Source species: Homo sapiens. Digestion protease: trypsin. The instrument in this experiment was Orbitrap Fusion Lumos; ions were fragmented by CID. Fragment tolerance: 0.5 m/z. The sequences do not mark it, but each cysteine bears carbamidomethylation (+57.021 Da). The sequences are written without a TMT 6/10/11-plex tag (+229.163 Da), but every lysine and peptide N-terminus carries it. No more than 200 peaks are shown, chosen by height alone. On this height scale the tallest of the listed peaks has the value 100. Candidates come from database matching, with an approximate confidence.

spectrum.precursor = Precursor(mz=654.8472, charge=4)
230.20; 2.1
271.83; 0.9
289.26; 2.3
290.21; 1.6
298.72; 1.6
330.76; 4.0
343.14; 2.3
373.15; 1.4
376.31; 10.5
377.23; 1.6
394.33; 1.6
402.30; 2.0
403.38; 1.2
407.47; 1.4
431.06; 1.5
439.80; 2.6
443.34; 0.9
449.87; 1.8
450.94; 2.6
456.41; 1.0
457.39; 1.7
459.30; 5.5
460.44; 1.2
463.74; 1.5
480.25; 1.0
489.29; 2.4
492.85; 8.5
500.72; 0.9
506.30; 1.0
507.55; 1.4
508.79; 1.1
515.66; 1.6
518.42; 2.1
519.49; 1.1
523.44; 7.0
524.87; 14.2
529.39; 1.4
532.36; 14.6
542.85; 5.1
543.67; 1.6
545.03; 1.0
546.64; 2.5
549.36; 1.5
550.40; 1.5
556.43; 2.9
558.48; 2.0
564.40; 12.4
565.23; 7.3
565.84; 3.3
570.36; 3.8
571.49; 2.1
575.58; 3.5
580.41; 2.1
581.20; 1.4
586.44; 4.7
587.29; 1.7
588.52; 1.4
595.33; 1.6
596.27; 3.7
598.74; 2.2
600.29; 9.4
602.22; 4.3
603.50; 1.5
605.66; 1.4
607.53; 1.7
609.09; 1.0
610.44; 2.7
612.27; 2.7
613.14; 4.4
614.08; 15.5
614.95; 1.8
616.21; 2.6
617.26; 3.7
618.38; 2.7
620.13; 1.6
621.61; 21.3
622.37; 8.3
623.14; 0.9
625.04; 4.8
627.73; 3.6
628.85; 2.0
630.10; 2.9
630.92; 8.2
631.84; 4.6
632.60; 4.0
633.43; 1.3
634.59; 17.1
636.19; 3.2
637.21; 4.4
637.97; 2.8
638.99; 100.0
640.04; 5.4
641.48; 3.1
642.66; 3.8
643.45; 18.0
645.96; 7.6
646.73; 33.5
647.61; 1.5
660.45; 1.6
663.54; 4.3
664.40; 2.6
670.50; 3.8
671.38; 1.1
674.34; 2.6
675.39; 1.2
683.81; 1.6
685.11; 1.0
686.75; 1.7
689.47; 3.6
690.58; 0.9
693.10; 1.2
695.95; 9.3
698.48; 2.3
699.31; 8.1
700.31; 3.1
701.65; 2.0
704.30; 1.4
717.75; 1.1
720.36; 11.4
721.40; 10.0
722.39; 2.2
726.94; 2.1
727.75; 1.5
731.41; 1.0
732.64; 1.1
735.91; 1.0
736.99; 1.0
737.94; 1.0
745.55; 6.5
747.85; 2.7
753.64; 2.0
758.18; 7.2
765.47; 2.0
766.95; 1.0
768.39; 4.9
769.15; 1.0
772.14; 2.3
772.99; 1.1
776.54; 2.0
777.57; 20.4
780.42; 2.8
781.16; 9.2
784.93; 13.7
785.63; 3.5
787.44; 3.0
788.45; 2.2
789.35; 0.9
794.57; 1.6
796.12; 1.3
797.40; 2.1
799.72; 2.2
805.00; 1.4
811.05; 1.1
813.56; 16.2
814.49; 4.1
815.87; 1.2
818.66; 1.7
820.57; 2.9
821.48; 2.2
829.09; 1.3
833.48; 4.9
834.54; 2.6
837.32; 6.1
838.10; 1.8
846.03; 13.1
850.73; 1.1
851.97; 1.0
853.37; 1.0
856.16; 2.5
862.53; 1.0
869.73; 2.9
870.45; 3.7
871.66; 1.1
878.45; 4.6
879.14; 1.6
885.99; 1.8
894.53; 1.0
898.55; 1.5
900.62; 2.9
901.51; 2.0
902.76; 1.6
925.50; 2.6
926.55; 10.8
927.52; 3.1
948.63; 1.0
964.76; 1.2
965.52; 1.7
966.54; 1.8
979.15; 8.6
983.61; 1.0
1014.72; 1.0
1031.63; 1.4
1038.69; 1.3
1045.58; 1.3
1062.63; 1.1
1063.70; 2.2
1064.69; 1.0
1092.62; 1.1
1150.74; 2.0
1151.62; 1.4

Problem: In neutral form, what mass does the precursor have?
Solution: The calculation (m/z − 1.00728) × 4 returns 2615.360 Da.

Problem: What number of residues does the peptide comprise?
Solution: The peptide is 18 residues long.

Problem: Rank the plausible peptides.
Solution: GIGIENIHYLNDGLW(diox)HM(ox)K (0.90)

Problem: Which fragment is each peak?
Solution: {"376.31": "y1 +K", "878.45": "y4 +W(diox)HM(ox)", "524.87": "y6(2+) +GL", "638.99": "y8(2+) +ND", "695.95": "y9(2+) +L", "846.03": "y11(2+) +HY", "564.40": "y11(3+)", "570.36": "b4", "699.31": "b5 +E", "926.55": "b7 +NI", "1063.70": "b8 +H", "532.36": "b8(2+)", "614.08": "b9(2+) +Y", "784.93": "b12(2+) +LND", "979.15": "b15(2+) +GLW(diox)", "643.45": "y3-NH3", "777.57": "y10(2+) or y17(3+)", "813.56": "b6 or b13(2+)", "377.23": "y1 M+1", "700.31": "b5 M+1", "927.52": "b7 M+1", "1064.69": "b8 M+1"}

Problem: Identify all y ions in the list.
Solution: y1, y4, y6, y8, y9 and y11.